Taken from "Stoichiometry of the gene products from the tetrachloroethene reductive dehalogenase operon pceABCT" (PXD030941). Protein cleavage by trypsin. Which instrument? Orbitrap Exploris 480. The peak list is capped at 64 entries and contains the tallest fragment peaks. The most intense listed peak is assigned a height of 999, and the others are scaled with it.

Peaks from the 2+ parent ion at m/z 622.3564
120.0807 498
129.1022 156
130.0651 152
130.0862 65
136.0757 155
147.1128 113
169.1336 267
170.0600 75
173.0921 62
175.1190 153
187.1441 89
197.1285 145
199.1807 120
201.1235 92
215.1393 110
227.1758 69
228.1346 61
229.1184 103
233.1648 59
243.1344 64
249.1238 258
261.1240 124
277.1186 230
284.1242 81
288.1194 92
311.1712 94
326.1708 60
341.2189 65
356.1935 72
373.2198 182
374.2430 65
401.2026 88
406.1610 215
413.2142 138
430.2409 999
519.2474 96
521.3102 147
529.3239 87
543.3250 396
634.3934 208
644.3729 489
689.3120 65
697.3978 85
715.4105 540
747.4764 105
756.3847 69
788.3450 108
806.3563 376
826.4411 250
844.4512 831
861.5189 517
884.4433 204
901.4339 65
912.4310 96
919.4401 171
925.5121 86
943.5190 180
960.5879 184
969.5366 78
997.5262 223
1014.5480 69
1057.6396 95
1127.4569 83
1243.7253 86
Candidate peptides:
- ADPVNIIFGGLK, very high, 99%
Elemental formula: C58H94N14O16 | Precursor error: +0.8 ppm | Explained intensity: 20% | Bond coverage: 8 of 11 | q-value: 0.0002 | Residues the ladder does not order: A1-D2, G9-L11
Fragment matches: 147.1128 (y1), 374.2430 (y4), 521.3102 (y5), 634.3934 (y6), 747.4764 (y7), 861.5189 (y8), 960.5879 (y9), 1057.6396 (y10), 529.3239 (y10^2), 284.1242 (b3), 129.1022 (y1-H2O), 130.0862 (y1-NH3), 120.0807 (F immonium)